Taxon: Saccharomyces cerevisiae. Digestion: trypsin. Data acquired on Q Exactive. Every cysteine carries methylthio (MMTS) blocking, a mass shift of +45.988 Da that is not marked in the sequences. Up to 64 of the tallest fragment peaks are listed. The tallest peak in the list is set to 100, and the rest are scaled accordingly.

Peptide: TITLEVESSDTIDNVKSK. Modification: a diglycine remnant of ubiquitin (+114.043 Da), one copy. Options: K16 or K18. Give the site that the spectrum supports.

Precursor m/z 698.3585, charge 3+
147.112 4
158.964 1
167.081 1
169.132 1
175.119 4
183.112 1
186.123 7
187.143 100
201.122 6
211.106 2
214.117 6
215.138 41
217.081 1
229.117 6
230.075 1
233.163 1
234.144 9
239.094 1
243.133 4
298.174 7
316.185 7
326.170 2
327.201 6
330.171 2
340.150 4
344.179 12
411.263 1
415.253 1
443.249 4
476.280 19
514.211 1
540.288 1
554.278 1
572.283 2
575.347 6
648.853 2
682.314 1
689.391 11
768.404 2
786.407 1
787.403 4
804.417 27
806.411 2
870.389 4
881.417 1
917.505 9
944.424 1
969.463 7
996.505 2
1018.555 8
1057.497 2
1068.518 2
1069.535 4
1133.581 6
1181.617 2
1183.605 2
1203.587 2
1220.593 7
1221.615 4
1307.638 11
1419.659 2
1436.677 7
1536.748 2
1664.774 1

TITLEVESSDTIDNVK(gg)SK, modified at K16. It is K16, and not K18, that fits y1 at 147.112 and y2 at 234.144.

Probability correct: 90%
Labelled peaks: y1 at 147.112 | y2 at 234.144 | y3 at 476.280 | y4 at 575.347 | y5 at 689.391 | y6 at 804.417 | y7 at 917.505 | y8 at 1018.555 | y9 at 1133.581 | y10 at 1220.593 | y11 at 1307.638 | y12 at 1436.677 | y14 at 1664.774 | y17 2+ at 996.505 | b2 at 215.138 | b3 at 316.185 | y6-H2O at 786.407 | y10-NH3 at 1203.587 | y12-NH3 at 1419.659 | b3-H2O at 298.174 | b4-H2O at 411.263 | b7-H2O at 768.404 | b10-H2O at 1057.497 | a2 at 187.143 | int NV-CO at 186.123 | int EV-CO at 201.122 | int EV-H2O at 211.106 | int NV at 214.117 | int ES at 217.081 | int EV at 229.117 | int DN at 230.075 | int LE at 243.133 | int TLE-H2O at 326.170 | int TLE at 344.179 | int TLEV at 443.249